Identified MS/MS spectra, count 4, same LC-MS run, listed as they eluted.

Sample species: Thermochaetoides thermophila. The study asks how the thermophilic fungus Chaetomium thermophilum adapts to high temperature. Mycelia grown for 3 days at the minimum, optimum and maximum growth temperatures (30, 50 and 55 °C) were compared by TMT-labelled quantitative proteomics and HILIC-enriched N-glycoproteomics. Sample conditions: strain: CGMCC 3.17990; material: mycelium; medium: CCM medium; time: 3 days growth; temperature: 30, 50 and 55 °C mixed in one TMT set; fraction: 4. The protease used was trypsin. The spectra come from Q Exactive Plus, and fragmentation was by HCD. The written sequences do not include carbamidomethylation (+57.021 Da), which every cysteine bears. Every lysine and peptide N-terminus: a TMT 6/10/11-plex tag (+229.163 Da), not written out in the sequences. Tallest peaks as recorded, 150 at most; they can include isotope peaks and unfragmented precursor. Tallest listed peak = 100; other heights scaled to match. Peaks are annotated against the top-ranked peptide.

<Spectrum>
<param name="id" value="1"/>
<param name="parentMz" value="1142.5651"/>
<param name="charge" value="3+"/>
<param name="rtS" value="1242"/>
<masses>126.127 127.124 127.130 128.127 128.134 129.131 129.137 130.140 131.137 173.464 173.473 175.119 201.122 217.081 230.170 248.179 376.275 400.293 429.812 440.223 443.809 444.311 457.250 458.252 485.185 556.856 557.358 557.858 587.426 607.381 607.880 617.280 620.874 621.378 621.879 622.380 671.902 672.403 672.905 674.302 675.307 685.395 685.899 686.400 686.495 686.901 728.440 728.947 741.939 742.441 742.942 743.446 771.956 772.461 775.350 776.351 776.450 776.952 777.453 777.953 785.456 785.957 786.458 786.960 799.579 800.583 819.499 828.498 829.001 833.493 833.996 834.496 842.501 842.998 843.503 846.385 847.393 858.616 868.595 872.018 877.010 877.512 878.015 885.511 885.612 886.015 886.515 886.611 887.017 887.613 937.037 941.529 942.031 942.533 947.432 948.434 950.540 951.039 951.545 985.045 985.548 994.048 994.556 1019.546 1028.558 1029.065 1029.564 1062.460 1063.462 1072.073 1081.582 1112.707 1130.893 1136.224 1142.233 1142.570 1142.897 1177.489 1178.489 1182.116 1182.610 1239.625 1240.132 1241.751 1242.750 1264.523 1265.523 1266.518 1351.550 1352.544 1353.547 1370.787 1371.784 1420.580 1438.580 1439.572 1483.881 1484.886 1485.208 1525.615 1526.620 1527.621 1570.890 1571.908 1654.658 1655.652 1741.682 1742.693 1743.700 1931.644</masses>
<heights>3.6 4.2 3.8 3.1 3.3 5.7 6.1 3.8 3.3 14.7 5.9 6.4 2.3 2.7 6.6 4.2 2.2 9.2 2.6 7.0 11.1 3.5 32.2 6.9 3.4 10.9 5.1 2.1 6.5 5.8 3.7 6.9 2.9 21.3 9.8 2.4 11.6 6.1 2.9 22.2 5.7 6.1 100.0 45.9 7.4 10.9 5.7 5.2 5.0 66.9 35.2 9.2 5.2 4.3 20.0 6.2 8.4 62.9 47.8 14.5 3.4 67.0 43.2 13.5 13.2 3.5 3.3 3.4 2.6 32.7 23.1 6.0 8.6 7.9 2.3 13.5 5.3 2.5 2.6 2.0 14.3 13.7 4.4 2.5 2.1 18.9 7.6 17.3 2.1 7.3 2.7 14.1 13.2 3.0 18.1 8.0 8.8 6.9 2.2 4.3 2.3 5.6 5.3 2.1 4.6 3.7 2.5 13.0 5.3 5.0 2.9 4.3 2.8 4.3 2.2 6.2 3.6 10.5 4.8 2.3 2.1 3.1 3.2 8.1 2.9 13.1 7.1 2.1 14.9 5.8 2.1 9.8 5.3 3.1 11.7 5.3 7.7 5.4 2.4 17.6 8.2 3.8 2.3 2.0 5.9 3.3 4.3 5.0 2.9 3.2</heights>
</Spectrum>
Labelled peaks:
* 175.119 = y1+ +R
* 457.250 = y4+ +PGQ
* 617.280 = y5+ +C
* 674.302 = y6+ +G
* 775.350 = y7+ +T
* 846.385 = y8+ +A
* 947.432 = y9+ +T
* 1062.460 = y10+ +D
* 1177.489 = y11+ +D
* 1264.523 = y12+ +S
* 1351.550 = y13+ +S
* 1438.580 = y14+ +S
* 1525.615 = y15+ +S
* 1654.658 = y16+ +E
* 1741.682 = y17+ +S
* 587.426 = b1+ +K
* 686.495 = b2+ +V
* 799.579 = b3+ +L
* 400.293 = b3++
* 886.611 = b4+ +S
* 443.809 = b4++
* 1112.707 = b6+ +PE
* 556.856 = b6++
* 1241.751 = b7+ +E
* 621.378 = b7++
* 1370.787 = b8+ +E
* 685.899 = b8++
* 1483.881 = b9+ +L
* 742.441 = b9++
* 785.957 = b10++ +S
* 842.501 = b11++ +L
* 886.015 = b12++ +S
* 950.540 = b13++ +E
* 994.048 = b14++ +S
* 1182.116 = b18++
* 1239.625 = b19++ +D
* 440.223 = y4-NH3+
* 1420.580 = y14-H2O+
* 868.595 = b4-H2O+
* 776.952 = b10-H2O++
* 833.493 = b11-H2O++
* 877.010 = b12-H2O++
* 941.529 = b13-H2O++
* 985.045 = b14-H2O++
* 1028.558 = b15-H2O++
* 1072.073 = b16-H2O++
* 858.616 = a4+
* 1136.224 = p-H2O+++
* 1142.233 = p+++
* 201.122 = internal LS
* 217.081 = internal SE
* 485.185 = internal PEEE
* 230.170 = tag ion
* 126.127 = reporter
* 127.124 = reporter
* 127.130 = reporter
* 128.127 = reporter
* 128.134 = reporter
* 129.131 = reporter
* 129.137 = reporter
* 130.140 = reporter
* 131.137 = reporter
* 444.311 = b4++ iso1
* 458.252 = y4+ iso1
* 557.358 = b6++ iso1
* 557.858 = b6++ iso2
* 621.879 = b7++ iso1
* 622.380 = b7++ iso2
* 675.307 = y6+ iso1
* 686.400 = b8++ iso1
* 686.901 = b8++ iso2
* 742.942 = b9++ iso1
* 743.446 = b9++ iso2
* 776.351 = y7+ iso1
* 777.453 = b10-H2O++ iso1
* 777.953 = b10-H2O++ iso2
* 786.458 = b10++ iso1
* 786.960 = b10++ iso2
* 800.583 = b3+ iso1
* 833.996 = b11-H2O++ iso1
* 834.496 = b11-H2O++ iso2
* 842.998 = b11++ iso1
* 843.503 = b11++ iso2
* 847.393 = y8+ iso1
* 877.512 = b12-H2O++ iso1
* 878.015 = b12-H2O++ iso2
* 886.515 = b12++ iso1
* 887.017 = b12++ iso2
* 887.613 = b4+ iso1
* 942.031 = b13-H2O++ iso1
* 942.533 = b13-H2O++ iso2
* 948.434 = y9+ iso1
* 951.039 = b13++ iso1
* 951.545 = b13++ iso2
* 985.548 = b14-H2O++ iso1
* 994.556 = b14++ iso1
* 1029.065 = b15-H2O++ iso1
* 1029.564 = b15-H2O++ iso2
* 1063.462 = y10+ iso1
* 1142.570 = p+++ iso1
* 1142.897 = p+++ iso2
* 1178.489 = y11+ iso1
* 1182.610 = b18++ iso1
* 1240.132 = b19++ iso1
* 1242.750 = b7+ iso1
* 1265.523 = y12+ iso1
* 1266.518 = y12+ iso2
* 1352.544 = y13+ iso1
* 1353.547 = y13+ iso2
* 1371.784 = b8+ iso1
* 1439.572 = y14+ iso1
* 1484.886 = b9+ iso1
* 1526.620 = y15+ iso1
* 1527.621 = y15+ iso2
* 1655.652 = y16+ iso1
* 1742.693 = y17+ iso1
* 1743.700 = y17+ iso2
Top candidate: KVLSPEEELSLSESSSSDDTATGCPGQR selected as M+1
Conf.: 0.99
PTMs: only the fixed ones; Molecular formula: C135[13C]8H236N36[15N]2O56S; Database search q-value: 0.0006

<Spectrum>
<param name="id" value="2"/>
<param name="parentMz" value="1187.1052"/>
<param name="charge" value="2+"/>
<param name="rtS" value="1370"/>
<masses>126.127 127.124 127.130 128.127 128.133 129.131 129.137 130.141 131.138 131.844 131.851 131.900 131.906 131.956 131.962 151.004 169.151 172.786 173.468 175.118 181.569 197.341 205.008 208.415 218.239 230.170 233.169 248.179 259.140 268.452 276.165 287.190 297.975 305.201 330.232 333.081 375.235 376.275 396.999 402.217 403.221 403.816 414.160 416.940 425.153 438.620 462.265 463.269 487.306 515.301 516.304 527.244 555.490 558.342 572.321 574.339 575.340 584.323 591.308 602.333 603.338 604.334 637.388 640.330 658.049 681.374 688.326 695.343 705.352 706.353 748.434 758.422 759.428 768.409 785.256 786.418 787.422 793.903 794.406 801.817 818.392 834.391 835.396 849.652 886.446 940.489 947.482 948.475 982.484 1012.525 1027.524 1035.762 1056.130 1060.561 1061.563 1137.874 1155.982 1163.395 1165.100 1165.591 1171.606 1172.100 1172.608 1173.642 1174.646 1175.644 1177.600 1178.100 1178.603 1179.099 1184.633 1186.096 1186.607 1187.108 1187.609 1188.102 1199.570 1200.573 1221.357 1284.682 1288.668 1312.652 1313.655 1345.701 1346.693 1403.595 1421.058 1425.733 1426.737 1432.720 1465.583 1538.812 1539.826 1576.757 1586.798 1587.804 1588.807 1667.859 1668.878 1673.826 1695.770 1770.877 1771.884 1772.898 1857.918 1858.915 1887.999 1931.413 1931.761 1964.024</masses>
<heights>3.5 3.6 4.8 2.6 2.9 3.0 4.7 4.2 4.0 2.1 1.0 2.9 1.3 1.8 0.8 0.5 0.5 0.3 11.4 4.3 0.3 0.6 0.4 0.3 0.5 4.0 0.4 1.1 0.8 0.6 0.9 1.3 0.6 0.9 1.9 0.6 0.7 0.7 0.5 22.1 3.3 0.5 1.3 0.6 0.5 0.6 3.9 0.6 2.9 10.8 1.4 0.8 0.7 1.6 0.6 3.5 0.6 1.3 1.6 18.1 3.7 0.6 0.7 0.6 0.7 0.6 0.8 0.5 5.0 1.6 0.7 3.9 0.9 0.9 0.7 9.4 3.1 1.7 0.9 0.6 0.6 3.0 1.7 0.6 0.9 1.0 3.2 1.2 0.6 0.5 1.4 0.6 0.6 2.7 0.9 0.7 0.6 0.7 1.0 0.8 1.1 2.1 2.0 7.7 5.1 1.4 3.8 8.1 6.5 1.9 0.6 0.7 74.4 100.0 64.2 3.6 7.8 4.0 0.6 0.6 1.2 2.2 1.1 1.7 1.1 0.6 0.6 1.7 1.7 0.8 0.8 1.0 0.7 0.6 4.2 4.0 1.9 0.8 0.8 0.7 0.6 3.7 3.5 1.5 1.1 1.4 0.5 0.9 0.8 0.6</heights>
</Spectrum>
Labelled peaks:
* 175.118 = y1+ +R
* 276.165 = y2+ +T
* 375.235 = y3+ +V
* 462.265 = y4+ +S
* 591.308 = y5+ +E
* 705.352 = y6+ +N
* 834.391 = y7+ +E
* 947.482 = y8+ +I
* 1060.561 = y9+ +L
* 1173.642 = y10+ +I
* 1288.668 = y11+ +D
* 1345.701 = y12+ +G
* 1432.720 = y13+ +S
* 1586.798 = y15+ +PG
* 793.903 = y15++
* 1673.826 = y16+ +S
* 1770.877 = y17+ +P
* 1857.918 = y18+ +S
* 287.190 = b1+ +G
* 402.217 = b2+ +D
* 515.301 = b3+ +I
* 602.333 = b4+ +S
* 786.418 = b6+ +PS
* 940.489 = b8+ +PG
* 1027.524 = b9+ +S
* 1199.570 = b11+ +GD
* 1312.652 = b12+ +I
* 1425.733 = b13+ +L
* 1538.812 = b14+ +I
* 1667.859 = b15+ +E
* 259.140 = y2-NH3+
* 688.326 = y6-NH3+
* 584.323 = b4-H2O+
* 681.374 = b5-H2O+
* 768.409 = b6-H2O+
* 487.306 = a3+
* 574.339 = a4+
* 758.422 = a6+
* 1177.600 = p-H2O++
* 1178.100 = p-NH3++
* 1186.607 = p++
* 414.160 = internal PGSGD
* 527.244 = internal PGSGDI
* 230.170 = tag ion
* 126.127 = reporter
* 127.124 = reporter
* 127.130 = reporter
* 128.127 = reporter
* 128.133 = reporter
* 129.131 = reporter
* 129.137 = reporter
* 130.141 = reporter
* 131.138 = reporter
* 403.221 = b2+ iso1
* 463.269 = y4+ iso1
* 516.304 = b3+ iso1
* 575.340 = a4+ iso1
* 603.338 = b4+ iso1
* 706.353 = y6+ iso1
* 759.428 = a6+ iso1
* 787.422 = b6+ iso1
* 794.406 = y15++ iso1
* 835.396 = y7+ iso1
* 1061.563 = y9+ iso1
* 1174.646 = y10+ iso1
* 1175.644 = y10+ iso2
* 1178.603 = p-NH3++ iso1
* 1179.099 = p-NH3++ iso2
* 1187.108 = p++ iso1
* 1187.609 = p++ iso2
* 1188.102 = p++ iso3
* 1200.573 = b11+ iso1
* 1313.655 = b12+ iso1
* 1346.693 = y12+ iso1
* 1426.737 = b13+ iso1
* 1539.826 = b14+ iso1
* 1587.804 = y15+ iso1
* 1588.807 = y15+ iso2
* 1771.884 = y17+ iso1
* 1772.898 = y17+ iso2
* 1858.915 = y18+ iso1
Top candidate: GDISPSPGSGDILIENESVTR selected as M+1
Conf.: 0.99
PTMs: only the fixed ones; Molecular formula: C97[13C]4H167N26[15N]O38; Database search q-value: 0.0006

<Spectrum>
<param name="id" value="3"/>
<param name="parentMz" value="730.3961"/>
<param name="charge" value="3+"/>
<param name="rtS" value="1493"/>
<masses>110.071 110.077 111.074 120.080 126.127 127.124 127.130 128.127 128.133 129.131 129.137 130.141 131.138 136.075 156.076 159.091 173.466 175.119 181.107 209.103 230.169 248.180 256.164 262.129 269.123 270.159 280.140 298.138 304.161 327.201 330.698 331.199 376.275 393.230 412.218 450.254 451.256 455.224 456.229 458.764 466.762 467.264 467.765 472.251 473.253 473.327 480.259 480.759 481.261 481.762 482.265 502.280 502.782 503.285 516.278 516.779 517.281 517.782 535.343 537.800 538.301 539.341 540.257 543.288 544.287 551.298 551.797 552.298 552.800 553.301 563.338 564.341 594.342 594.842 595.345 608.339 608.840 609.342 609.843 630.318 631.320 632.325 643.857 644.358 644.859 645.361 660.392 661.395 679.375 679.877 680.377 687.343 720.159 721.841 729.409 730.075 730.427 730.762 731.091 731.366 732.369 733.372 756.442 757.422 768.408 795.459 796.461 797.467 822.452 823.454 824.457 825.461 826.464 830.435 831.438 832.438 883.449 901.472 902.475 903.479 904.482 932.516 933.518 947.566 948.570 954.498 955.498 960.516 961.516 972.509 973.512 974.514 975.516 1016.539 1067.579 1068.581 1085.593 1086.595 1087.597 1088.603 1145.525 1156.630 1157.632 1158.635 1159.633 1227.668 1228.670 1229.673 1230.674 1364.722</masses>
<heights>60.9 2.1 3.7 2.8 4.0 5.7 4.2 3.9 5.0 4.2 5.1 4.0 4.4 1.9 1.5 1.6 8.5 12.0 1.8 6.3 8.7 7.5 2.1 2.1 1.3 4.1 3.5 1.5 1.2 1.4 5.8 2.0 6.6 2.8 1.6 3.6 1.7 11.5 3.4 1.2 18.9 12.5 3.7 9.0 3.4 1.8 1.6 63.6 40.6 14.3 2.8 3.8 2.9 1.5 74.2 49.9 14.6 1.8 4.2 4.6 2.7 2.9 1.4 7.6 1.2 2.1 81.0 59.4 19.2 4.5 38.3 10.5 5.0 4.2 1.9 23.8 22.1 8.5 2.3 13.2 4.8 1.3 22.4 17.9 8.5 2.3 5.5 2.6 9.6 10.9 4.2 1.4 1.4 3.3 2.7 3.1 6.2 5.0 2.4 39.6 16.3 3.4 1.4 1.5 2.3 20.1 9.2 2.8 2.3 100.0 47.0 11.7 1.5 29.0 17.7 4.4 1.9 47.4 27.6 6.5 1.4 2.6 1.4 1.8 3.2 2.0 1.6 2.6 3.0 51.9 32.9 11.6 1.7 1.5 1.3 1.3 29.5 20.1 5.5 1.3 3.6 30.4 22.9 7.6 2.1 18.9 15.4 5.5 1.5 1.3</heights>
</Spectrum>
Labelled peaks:
* 175.119 = y1+ +R
* 304.161 = y2+ +E
* 472.251 = y4+ +PA
* 543.288 = y5+ +A
* 630.318 = y6+ +S
* 830.435 = y8+ +VT
* 901.472 = y9+ +A
* 972.509 = y10+ +A
* 1085.593 = y11+ +L
* 1156.630 = y12+ +A
* 1227.668 = y13+ +A
* 1364.722 = y14+ +H
* 393.230 = b1+ +Y
* 450.254 = b2+ +G
* 563.338 = b3+ +L
* 660.392 = b4+ +P
* 823.454 = b5+ +Y
* 960.516 = b6+ +H
* 480.759 = b6++
* 516.278 = b7++ +A
* 551.797 = b8++ +A
* 608.339 = b9++ +L
* 643.857 = b10++ +A
* 679.375 = b11++ +A
* 455.224 = y4-NH3+
* 954.498 = y10-H2O+
* 1067.579 = y11-H2O+
* 535.343 = a3+
* 795.459 = a5+
* 932.516 = a6+
* 181.107 = internal HA-CO
* 209.103 = internal HA
* 256.164 = internal AAL
* 280.140 = internal HAA
* 298.138 = internal PAE
* 327.201 = internal AALA
* 540.257 = internal PYHAA
* 110.071 = imm. H
* 136.075 = imm. Y
* 230.169 = tag ion
* 126.127 = reporter
* 127.124 = reporter
* 127.130 = reporter
* 128.127 = reporter
* 128.133 = reporter
* 129.131 = reporter
* 129.137 = reporter
* 130.141 = reporter
* 131.138 = reporter
* 111.074 = imm. H iso1
* 451.256 = b2+ iso1
* 456.229 = y4-NH3+ iso1
* 473.253 = y4+ iso1
* 481.261 = b6++ iso1
* 481.762 = b6++ iso2
* 482.265 = b6++ iso3
* 516.779 = b7++ iso1
* 517.281 = b7++ iso2
* 517.782 = b7++ iso3
* 544.287 = y5+ iso1
* 552.298 = b8++ iso1
* 552.800 = b8++ iso2
* 553.301 = b8++ iso3
* 564.341 = b3+ iso1
* 608.840 = b9++ iso1
* 609.342 = b9++ iso2
* 609.843 = b9++ iso3
* 631.320 = y6+ iso1
* 632.325 = y6+ iso2
* 644.358 = b10++ iso1
* 644.859 = b10++ iso2
* 645.361 = b10++ iso3
* 661.395 = b4+ iso1
* 679.877 = b11++ iso1
* 680.377 = b11++ iso2
* 796.461 = a5+ iso1
* 797.467 = a5+ iso2
* 824.457 = b5+ iso1
* 825.461 = b5+ iso2
* 826.464 = b5+ iso3
* 831.438 = y8+ iso1
* 832.438 = y8+ iso2
* 902.475 = y9+ iso1
* 903.479 = y9+ iso2
* 904.482 = y9+ iso3
* 933.518 = a6+ iso1
* 955.498 = y10-H2O+ iso1
* 961.516 = b6+ iso1
* 973.512 = y10+ iso1
* 974.514 = y10+ iso2
* 975.516 = y10+ iso3
* 1068.581 = y11-H2O+ iso1
* 1086.595 = y11+ iso1
* 1087.597 = y11+ iso2
* 1088.603 = y11+ iso3
* 1157.632 = y12+ iso1
* 1158.635 = y12+ iso2
* 1159.633 = y12+ iso3
* 1228.670 = y13+ iso1
* 1229.673 = y13+ iso2
* 1230.674 = y13+ iso3
Top candidate: YGLPYHAALAAVTSAPAER selected as M+2
Conf.: 0.99
PTMs: only the fixed ones; Molecular formula: C97[13C]4H156N25[15N]O28; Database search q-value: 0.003

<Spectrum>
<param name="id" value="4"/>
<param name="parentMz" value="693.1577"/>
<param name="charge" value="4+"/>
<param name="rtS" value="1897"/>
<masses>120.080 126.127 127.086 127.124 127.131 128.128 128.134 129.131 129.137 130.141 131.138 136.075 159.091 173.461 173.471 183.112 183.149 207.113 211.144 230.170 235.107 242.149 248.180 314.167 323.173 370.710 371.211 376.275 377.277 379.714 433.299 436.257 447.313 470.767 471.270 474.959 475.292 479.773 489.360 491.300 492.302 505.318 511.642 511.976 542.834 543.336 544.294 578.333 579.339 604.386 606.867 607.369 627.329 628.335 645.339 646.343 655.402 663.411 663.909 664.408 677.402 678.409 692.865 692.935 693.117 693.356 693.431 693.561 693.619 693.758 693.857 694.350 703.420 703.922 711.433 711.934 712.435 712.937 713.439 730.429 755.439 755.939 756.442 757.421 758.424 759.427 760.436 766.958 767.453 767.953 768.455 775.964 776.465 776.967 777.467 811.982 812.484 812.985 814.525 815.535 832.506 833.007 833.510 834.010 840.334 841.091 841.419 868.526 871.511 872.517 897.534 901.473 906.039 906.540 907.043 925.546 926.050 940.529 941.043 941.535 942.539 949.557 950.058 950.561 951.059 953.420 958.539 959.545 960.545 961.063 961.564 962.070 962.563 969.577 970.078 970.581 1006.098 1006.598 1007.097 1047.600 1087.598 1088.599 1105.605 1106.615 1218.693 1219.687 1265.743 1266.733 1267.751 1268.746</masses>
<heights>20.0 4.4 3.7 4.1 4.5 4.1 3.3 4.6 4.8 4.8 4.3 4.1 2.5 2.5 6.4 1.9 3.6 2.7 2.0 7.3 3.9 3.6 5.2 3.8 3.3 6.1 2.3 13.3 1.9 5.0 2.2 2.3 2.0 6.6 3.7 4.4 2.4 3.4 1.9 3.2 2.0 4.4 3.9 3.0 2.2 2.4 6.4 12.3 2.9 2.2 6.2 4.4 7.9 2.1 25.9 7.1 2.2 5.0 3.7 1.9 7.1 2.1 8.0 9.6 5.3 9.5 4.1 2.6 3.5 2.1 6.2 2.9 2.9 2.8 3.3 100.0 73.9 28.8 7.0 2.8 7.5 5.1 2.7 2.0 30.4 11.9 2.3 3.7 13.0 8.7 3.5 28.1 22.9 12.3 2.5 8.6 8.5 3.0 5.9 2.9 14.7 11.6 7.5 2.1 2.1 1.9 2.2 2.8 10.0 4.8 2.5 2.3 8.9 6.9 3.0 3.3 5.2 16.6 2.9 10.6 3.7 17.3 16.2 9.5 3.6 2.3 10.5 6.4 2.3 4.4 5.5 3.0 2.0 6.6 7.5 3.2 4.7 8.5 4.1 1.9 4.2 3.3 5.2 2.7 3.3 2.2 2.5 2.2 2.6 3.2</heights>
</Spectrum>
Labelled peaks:
* 376.275 = y1+ +K
* 505.318 = y2+ +E
* 604.386 = y3+ +V
* 814.525 = y5+ +PL
* 542.834 = y7++ +NR
* 606.867 = y8++ +Q
* 663.411 = y9++ +I
* 711.934 = y10++ +P
* 474.959 = y10+++
* 775.964 = y11++ +Q
* 832.506 = y12++ +L
* 906.039 = y13++ +F
* 949.557 = y14++ +S
* 1006.098 = y15++ +I
* 544.294 = b3+ +EGQ
* 645.339 = b4+ +T
* 758.424 = b5+ +I
* 871.511 = b6+ +I
* 958.539 = b7+ +S
* 1105.605 = b8+ +F
* 1218.693 = b9+ +L
* 703.420 = y10-NH3++
* 766.958 = y11-H2O++
* 767.453 = y11-NH3++
* 897.534 = y13-NH3++
* 941.043 = y14-NH3++
* 627.329 = b4-H2O+
* 940.529 = b7-H2O+
* 1087.598 = b8-H2O+
* 730.429 = a5+
* 183.149 = internal PI-CO
* 207.113 = internal SF-CO
* 211.144 = internal PI
* 235.107 = internal SF
* 242.149 = internal LQ
* 120.080 = imm. F
* 230.170 = tag ion
* 126.127 = reporter
* 127.124 = reporter
* 127.131 = reporter
* 128.128 = reporter
* 128.134 = reporter
* 129.131 = reporter
* 129.137 = reporter
* 130.141 = reporter
* 131.138 = reporter
* 377.277 = y1+ iso1
* 475.292 = y10+++ iso1
* 543.336 = y7++ iso1
* 607.369 = y8++ iso1
* 628.335 = b4-H2O+ iso1
* 646.343 = b4+ iso1
* 663.909 = y9++ iso1
* 664.408 = y9++ iso2
* 703.922 = y10-NH3++ iso1
* 712.435 = y10++ iso1
* 712.937 = y10++ iso2
* 713.439 = y10++ iso3
* 759.427 = b5+ iso1
* 760.436 = b5+ iso2
* 767.953 = y11-NH3++ iso1
* 768.455 = y11-NH3++ iso2
* 776.465 = y11++ iso1
* 776.967 = y11++ iso2
* 777.467 = y11++ iso3
* 815.535 = y5+ iso1
* 833.007 = y12++ iso1
* 833.510 = y12++ iso2
* 834.010 = y12++ iso3
* 872.517 = b6+ iso1
* 906.540 = y13++ iso1
* 907.043 = y13++ iso2
* 941.535 = b7-H2O+ iso1
* 942.539 = b7-H2O+ iso2
* 950.058 = y14++ iso1
* 950.561 = y14++ iso2
* 951.059 = y14++ iso3
* 959.545 = b7+ iso1
* 960.545 = b7+ iso2
* 1006.598 = y15++ iso1
* 1007.097 = y15++ iso2
* 1088.599 = b8-H2O+ iso1
* 1106.615 = b8+ iso1
* 1219.687 = b9+ iso1
Top candidate: EGQTIISFLQPIQNRPLVEK selected as M+1
Conf.: 0.99
PTMs: only the fixed ones; Molecular formula: C120[13C]8H212N30[15N]2O35; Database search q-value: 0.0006